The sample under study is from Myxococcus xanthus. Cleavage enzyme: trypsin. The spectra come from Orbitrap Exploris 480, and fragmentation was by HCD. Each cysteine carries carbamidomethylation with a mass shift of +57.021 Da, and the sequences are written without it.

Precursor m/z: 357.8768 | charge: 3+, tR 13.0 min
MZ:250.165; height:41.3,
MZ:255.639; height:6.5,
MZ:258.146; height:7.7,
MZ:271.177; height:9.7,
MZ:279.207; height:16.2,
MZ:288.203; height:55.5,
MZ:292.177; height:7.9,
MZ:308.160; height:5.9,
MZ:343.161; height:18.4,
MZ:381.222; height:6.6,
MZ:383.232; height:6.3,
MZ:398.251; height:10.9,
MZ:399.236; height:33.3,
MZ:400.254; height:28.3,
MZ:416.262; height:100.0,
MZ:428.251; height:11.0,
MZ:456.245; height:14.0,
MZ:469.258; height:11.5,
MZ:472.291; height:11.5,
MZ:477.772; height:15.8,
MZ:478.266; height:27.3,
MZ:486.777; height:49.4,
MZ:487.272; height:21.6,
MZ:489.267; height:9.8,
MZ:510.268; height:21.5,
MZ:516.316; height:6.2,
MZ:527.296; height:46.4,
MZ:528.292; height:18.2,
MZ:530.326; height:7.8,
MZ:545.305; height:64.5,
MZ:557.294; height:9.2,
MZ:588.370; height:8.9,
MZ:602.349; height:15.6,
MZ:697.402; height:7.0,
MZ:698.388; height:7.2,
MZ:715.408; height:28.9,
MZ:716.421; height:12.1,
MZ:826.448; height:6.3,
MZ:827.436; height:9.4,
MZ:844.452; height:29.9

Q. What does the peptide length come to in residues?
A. It has 9 residues.

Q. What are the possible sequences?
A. VKEGLEQLR
ID confidence: 0.99

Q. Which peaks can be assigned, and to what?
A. 258.146: int(KE) | 271.177: y_2-NH3 | 288.203: y_2 | 398.251: y_3-H2O | 399.236: y_3-NH3 | 416.262: y_3 | 428.251: int(KEGL) | 477.772: y_8-H2O(2+) | 478.266: y_8-NH3(2+) | 486.777: y_8(2+) | 527.296: y_4-H2O | 545.305: y_4 | 697.402: y_6-H2O | 698.388: y_6-NH3 | 715.408: y_6 | 826.448: y_7-H2O | 844.452: y_7

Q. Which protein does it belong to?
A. Transcriptional regulator (BHS09_33445, A0AAE6G5X1), residues 47 to 55 (shared; other genes: 2).

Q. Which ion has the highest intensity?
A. m/z 416.262 represents y_3, namely the last 3 residues (QLR), charge 1+.

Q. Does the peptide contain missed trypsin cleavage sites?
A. The chain stayed uncut after K2, which makes 1.

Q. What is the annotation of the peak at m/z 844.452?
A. Ion y_7 is the peak at m/z 844.452: the last 7 residues (EGLEQLR), charge 1+.